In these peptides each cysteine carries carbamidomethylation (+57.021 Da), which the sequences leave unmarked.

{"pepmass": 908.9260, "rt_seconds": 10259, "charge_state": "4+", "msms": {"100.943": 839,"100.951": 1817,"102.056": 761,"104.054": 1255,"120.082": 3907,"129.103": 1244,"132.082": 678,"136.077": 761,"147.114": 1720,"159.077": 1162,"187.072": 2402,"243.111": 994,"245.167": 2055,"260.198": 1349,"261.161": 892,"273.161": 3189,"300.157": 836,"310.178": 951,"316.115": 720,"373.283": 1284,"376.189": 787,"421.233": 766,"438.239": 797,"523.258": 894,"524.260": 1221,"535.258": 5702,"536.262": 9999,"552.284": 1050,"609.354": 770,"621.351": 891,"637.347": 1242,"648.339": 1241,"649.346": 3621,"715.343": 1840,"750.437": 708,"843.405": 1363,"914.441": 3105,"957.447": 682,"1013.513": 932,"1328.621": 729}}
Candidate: DALNQALSEELDRDEDVFLMGEEVAQYNGAYK
ID confidence: probable, 90%
Close rivals: none close
Mods: none
Theoretical neutral mass: 3631.6624 Da
Matched intensity: 50%
Cleavages seen: 12 of 31
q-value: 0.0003
Source protein: Pyruvate dehydrogenase E1 component subunit beta (PDB1, Q5A5V6)
Location: 56-87
Peak identities: [(535.258, "y5-NH3"), (120.082, "imm(F)"), (914.441, "y8"), (187.072, "b2"), (715.343, "y6"), (147.114, "y1"), (843.405, "y7"), (104.054, "imm(M)"), (129.103, "y1-H2O"), (159.077, "a2"), (552.284, "y5"), (243.111, "int. NQ"), (310.178, "y2"), (1013.513, "y9"), (261.161, "int. FL"), (300.157, "b3"), (438.239, "y4"), (102.056, "imm(E)"), (136.077, "imm(Y)"), (1328.621, "y12"), (316.115, "int. GEE"), (957.447, "b17++")]

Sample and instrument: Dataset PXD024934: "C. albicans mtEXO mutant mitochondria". Origin (species): Candida albicans. Sample details: material: isolated mitochondria; extract: FASP trypsin digest. For digestion, trypsin was used. The peptide ions were fragmented by HCD; the mass spectrometer was LTQ Orbitrap Elite.